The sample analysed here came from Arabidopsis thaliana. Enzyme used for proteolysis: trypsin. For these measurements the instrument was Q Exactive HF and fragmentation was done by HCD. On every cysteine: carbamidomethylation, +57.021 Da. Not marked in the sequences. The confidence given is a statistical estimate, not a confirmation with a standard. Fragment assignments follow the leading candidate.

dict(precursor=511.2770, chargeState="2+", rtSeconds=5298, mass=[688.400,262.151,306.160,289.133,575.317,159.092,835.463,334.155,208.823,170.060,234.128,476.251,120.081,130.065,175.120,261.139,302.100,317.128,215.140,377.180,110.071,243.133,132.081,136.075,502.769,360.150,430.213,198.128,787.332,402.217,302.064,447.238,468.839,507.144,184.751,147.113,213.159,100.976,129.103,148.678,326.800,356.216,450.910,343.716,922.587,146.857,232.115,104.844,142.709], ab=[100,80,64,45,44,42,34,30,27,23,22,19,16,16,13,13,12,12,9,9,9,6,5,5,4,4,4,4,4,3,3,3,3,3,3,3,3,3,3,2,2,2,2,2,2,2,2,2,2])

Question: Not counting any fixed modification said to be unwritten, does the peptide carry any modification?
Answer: The answer is no.

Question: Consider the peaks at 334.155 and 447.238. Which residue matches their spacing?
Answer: That is a gap of 113.083, so it matches leucine or isoleucine (L/I) (residue mass 113.084).

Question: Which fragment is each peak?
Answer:
y6: 688.40
y2: 262.15
a2: 306.16
y5: 575.32
Imm-W: 159.09
y7: 835.46
b2: 334.16
y4: 476.25
Imm-F: 120.08
y1: 175.12
y3: 377.18
precursor-NH3++: 502.77
y3-NH3: 360.15
b3: 447.24
internal LV: 213.16

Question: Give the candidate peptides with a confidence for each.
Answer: WFLVVDSR, probability 99%

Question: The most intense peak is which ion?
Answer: It is y6 at m/z 688.400: the last 6 residues (LVVDSR), charge 1+.

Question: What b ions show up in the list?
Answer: b2 and b3.

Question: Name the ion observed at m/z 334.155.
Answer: Assignment for m/z 334.155: b2, i.e. the first 2 residues (WF), charge 1+.